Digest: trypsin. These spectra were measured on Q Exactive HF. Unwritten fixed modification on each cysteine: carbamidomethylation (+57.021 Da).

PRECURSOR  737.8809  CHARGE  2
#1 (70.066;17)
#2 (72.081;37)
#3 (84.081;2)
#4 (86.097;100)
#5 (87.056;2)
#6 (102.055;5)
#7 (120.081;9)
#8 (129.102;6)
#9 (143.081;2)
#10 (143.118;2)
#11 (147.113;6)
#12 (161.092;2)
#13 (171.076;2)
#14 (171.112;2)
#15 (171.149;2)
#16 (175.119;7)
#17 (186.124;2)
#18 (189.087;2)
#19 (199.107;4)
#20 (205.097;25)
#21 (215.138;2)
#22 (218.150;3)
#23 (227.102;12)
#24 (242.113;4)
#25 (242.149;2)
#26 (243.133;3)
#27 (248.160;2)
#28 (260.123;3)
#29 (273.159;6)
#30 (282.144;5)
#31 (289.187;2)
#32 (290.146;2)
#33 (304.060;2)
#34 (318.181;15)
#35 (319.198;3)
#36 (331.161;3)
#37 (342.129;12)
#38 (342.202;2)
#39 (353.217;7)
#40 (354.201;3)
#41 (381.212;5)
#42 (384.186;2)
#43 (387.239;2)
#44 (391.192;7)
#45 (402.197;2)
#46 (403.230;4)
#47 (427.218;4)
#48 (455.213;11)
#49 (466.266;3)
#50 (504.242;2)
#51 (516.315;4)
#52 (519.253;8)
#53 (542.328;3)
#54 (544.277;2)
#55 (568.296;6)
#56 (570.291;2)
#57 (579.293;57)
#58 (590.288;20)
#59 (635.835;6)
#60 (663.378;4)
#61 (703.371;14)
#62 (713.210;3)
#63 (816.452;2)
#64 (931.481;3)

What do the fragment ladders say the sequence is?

The uncharged mass of the precursor at m/z 737.8809 (2+) is 1473.747 Da.

With water plus a proton (19.018) as the starting point, the y ladder from the C-terminus reads:
y1 175.119: +156.101 = R
y2 290.146: +115.027 = D
y3 391.192: +101.046 = T
y4 519.253: +128.061 = Q
y5 590.288: +71.035 = A
y6 703.371: +113.083 = L/I
y7 816.452: +113.081 = L/I
y8 931.481: +115.029 = D
Last y -> MH+ (whole peptide): 543.27 = a gap that this step does not resolve

Starting from a proton (1.007), the b series reads from the N-terminus:
b2 205.097: +204.090 = a gap that may be F + G (this step gives no order)
b3 318.181: +113.084 = L/I
b5 544.277: +226.096 = a gap that may be E + P (this step gives no order)

These steps get as far as [gap 204.090]L[gap 226.096]DLLAQTDR, leaving the gaps open. L stands for leucine or isoleucine, which have the same mass.

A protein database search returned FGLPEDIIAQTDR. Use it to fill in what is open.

204.090 Da is FG, whose residues add up to 204.090.
226.096 Da is PE, whose residues add up to 226.095.
Whole peptide: calculated 1473.746 Da, measured 1473.747.

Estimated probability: 99%
Fragment annotation:
mz,ion
70.066,Imm-P
86.097,Imm-L/I
102.055,Imm-E
120.081,Imm-F
143.118,GL-CO internal
171.112,GL internal
175.119,y1
199.107,PE-CO internal
205.097,b2
227.102,PE internal
290.146,y2
318.181,b3
342.129,PED internal
342.202,DII internal
391.192,y3
455.213,LPED internal
519.253,y4
544.277,b5
568.296,PEDII internal
570.291,y10-H2O++
579.293,y10++
590.288,y5
635.835,y11++
703.371,y6
816.452,y7
931.481,y8